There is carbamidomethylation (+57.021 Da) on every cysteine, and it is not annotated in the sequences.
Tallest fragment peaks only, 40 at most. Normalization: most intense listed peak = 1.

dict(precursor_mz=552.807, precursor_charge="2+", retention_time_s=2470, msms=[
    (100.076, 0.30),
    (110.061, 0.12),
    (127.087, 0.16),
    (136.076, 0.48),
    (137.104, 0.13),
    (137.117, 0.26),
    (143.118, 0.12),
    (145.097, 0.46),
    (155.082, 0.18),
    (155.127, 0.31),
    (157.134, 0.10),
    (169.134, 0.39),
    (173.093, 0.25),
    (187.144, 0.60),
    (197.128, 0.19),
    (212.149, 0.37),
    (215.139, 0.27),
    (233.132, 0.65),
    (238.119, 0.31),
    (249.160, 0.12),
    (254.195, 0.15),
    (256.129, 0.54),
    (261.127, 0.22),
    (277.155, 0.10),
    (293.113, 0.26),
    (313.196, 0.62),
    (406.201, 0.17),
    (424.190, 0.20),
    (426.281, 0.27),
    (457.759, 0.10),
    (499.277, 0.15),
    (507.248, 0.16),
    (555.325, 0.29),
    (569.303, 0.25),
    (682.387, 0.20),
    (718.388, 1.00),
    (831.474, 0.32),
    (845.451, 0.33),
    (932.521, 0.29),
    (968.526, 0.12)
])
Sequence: TAIK[Label:13C(6)15N(2)]DCPVGK[Label:13C(6)15N(2)] (prob. 0.30)
Neutral mass: 1103.599 Da
Explained peaks:
m/z 137.117: y1-H2O
m/z 145.097: a2
m/z 155.082: b2-H2O
m/z 155.127: y1
m/z 173.093: b2
m/z 212.149: y2
m/z 457.759: y8-H2O^2
m/z 932.521: y8

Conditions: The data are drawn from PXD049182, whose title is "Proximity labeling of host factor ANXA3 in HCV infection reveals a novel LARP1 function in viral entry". The study looks for host proteins near annexin A3 (ANXA3) in hepatitis C virus-infected hepatoma cells, using BioID2 proximity labeling with SILAC quantification. ANXA3-BioID2 or BioID2-only cells, HCV-infected or uninfected, were biotin-labeled. SILAC-labeled Huh7.5 cells, biotin labeling, streptavidin pull-down of mixed light/heavy lysates, SDS-PAGE and in-gel trypsin digestion; nanoAcquity C18 60 min gradient, Q Exactive DDA top15 HCD. Recorded for this sample: organism: Homo sapiens; hepatitis C virus; strain: Huh7.5; material: cell lysate streptavidin pull-down; extract: biotinylated proteins, streptavidin enrichment, in-gel trypsin digest. Digest: trypsin. The instrument in this experiment was Q Exactive; ions were fragmented by HCD.